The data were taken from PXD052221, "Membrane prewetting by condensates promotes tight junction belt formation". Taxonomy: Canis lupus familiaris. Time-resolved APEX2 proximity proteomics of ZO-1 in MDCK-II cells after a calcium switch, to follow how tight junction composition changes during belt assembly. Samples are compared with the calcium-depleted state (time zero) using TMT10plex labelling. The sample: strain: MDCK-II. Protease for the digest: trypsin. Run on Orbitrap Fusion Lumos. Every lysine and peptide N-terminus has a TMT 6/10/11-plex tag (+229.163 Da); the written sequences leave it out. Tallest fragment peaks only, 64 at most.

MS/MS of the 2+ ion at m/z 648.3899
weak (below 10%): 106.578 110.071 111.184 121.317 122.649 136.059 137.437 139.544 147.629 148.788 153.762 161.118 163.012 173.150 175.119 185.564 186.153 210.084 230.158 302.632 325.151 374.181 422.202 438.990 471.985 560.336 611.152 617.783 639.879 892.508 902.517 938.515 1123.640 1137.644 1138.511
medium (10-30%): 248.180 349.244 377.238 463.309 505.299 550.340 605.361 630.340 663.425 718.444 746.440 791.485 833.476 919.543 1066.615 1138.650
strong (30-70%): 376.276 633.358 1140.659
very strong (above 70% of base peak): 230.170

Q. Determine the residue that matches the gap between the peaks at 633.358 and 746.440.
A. It works out to 113.082, which fits leucine or isoleucine (L/I) (residue mass 113.084).

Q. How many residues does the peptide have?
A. Number of residues: 7.

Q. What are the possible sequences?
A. FQQISSK (0.99)

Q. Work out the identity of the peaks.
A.
230.170: cleaved tag
349.244: a1
376.276: y1
377.238: b1
463.309: y2
505.299: b2
550.340: y3
605.361: a3
633.358: b3
639.879: precursor-NH3²⁺
663.425: y4
718.444: a4
746.440: b4
791.485: y5
833.476: b5
902.517: y6-NH3
919.543: y6